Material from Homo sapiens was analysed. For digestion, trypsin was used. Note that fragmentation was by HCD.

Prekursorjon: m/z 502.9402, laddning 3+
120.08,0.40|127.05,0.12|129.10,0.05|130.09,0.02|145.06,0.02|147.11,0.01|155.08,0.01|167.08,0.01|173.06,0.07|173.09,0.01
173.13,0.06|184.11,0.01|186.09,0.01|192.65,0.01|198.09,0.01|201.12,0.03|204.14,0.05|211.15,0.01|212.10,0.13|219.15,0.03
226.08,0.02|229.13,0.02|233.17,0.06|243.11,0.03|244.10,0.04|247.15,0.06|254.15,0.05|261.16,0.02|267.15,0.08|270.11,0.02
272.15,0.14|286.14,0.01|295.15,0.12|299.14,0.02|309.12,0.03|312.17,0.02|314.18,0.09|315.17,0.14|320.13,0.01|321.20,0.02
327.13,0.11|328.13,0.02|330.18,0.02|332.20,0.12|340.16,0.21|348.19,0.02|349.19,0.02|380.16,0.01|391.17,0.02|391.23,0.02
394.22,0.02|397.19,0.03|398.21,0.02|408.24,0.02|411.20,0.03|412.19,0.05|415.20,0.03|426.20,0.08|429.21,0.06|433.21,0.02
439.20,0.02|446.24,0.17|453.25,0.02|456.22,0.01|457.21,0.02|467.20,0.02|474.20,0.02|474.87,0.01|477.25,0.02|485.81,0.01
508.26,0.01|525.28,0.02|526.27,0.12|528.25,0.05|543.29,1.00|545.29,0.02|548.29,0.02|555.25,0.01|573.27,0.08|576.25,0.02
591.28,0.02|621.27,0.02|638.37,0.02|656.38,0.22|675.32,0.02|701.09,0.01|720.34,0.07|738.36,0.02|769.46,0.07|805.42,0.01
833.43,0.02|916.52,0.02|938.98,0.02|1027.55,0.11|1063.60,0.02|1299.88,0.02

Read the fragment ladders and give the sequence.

Neutral mass 1505.799 Da (precursor m/z 502.9402, 3+).

y fragments, read from the C-terminus, starting with one water and one proton (19.018):
y1 147.11: +128.09 = K
y2 204.14: +57.03 = G
y3 332.20: +128.06 = Q
y4 446.24: +114.04 = N
y5 543.29: +97.05 = P
y6 656.38: +113.09 = L/I
y7 769.46: +113.08 = L/I
y8 916.52: +147.06 = F
y9 1063.60: +147.08 = F
From the last y ion up to MH+: 443.21 = an unresolved gap

b ions in order from the N-terminus, measured from a proton (1.007):
b2 173.06: +172.05 = a mass that would fit D + G
b3 244.10: +71.04 = A
b? 591.28: +347.18 = an unresolved gap
b? 738.36: +147.08 = F

Joining the ladders at b 244.10 and y 1063.60: 200.11 = a mass that would fit L/I + S, or T + V

Combined: [gap 172.05]A[gap 200.11]FFLLPNQGK. These steps give only the mass of each gap. Read L as L or I.

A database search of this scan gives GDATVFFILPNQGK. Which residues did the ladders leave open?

172.05 = GD (calculated 172.048)
200.11 = TV (calculated 200.116)
The peptide's calculated mass is 1505.788 Da.

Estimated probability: 99%
Fragment annotation:
120.08  imm(F)
129.10  y1-18
130.09  y1-17
145.06  a2
147.11  y1
155.08  int AT-18
173.06  b2
173.09  int AT
173.13  int TV-28
184.11  int PN-28
186.09  int QG
201.12  int TV
204.14  y2
211.15  int LP
212.10  int PN
219.15  int VF-28
226.08  b3-18
233.17  int FI-28
243.11  int NQ
244.10  b3
247.15  int VF
261.16  int FI
267.15  int FF-28
272.15  y5^2+
295.15  int FF
314.18  y3-18
315.17  y3-17
327.13  b4-18
330.18  int TVF-18
332.20  y3
340.16  int PNQ
348.19  int TVF
394.22  int VFF
397.19  int PNQG
426.20  b5-18
429.21  y4-17
446.24  y4
453.25  int LPNQ
526.27  y5-17
543.29  y5
573.27  b6-18
591.28  b6
656.38  y6
720.34  b7-18
738.36  b7
769.46  y7
833.43  b8-18
916.52  y8
1063.60  y9